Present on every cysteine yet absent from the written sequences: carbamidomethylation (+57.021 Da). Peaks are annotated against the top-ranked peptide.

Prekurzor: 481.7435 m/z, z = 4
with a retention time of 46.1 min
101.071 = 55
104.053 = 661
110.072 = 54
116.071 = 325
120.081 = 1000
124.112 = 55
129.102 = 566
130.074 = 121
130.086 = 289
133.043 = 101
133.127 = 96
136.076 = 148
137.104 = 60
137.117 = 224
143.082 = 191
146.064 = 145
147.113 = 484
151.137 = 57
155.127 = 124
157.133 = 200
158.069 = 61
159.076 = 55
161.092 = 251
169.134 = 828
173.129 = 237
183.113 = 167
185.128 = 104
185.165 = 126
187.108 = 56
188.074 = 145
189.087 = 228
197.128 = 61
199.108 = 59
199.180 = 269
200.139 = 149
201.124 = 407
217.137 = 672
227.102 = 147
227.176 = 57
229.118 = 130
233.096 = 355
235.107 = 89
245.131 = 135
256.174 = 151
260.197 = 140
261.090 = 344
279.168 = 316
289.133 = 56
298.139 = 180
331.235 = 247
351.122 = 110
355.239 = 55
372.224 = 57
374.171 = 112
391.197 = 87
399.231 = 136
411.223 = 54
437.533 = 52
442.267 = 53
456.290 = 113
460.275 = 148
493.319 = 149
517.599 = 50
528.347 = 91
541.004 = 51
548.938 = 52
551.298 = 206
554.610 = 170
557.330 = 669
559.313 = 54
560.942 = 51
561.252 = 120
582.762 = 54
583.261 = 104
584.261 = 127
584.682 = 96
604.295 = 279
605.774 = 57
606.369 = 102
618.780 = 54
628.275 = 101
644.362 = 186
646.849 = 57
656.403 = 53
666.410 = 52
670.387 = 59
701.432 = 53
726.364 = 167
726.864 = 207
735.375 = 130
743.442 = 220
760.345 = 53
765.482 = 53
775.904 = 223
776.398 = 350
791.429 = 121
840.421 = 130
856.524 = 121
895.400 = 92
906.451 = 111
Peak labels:
  147.11 y_1
  260.20 y_2
  331.24 y_3
  460.28 y_4
  557.33 y_5
  279.17 y_5++
  644.36 y_6
  791.43 y_7
  906.45 y_8
  726.36 y_12++
  775.90 y_13++
  517.60 y_13+++
  840.42 y_14++
  604.30 y_15+++
  245.13 b_2
  374.17 b_3
  129.10 y_1-H2O
  130.09 y_1-NH3
  442.27 y_4-H2O
  217.14 a_2
  298.14 int. PEA
  391.20 int. KDF
  411.22 int. PEAL
  104.05 Imm-M
  120.08 Imm-F
  133.04 Imm-C(cam)
  726.86 y_12++ iso1
  776.40 y_13++ iso1
Call: LMEVCKEKDFSPEALK [0.99]
PTMs: only the fixed ones | Precursor error: -1.7 ppm | Matched intensity: 45% | Cleavages seen: 12 of 15 | Taxon: Homo sapiens | Measured neutral mass: 1922.945 Da | Residues whose order the peaks leave open: C5-K8

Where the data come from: Organism of origin: Homo sapiens. Recorded for this sample: extract: whole proteome; method: triplex SILAC (light/medium/heavy), basic reversed-phase fractionation, Q Exactive; silac mix: light DMSO, medium lenalidomide 1 uM, heavy lenalidomide 10 uM; fraction: 03. The protease here was trypsin. The technique used to fragment the peptides was HCD.